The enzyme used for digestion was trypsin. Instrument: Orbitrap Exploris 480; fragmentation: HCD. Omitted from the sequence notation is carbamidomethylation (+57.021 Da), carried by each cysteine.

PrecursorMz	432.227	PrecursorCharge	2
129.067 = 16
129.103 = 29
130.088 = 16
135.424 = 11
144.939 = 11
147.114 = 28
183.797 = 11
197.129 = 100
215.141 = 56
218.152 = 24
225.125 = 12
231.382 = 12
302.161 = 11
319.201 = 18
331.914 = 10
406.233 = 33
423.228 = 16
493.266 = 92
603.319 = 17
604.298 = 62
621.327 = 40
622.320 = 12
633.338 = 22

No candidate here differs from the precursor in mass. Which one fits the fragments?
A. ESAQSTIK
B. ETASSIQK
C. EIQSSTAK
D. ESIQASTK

C - EIQSSTAK. Matched b and y fragment ions: 1 for A, 1 for B, 6 for C and 2 for D.

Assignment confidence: 99%
Peak annotations: 129.10 y1-H2O, 130.09 y1-NH3, 147.11 y1, 215.14 a2, 218.15 y2, 225.13 b2-H2O, 302.16 y6-H2O^2+, 319.20 y3, 406.23 y4, 423.23 prec-H2O^2+, 493.27 y5, 603.32 y6-H2O, 604.30 y6-NH3, 621.33 y6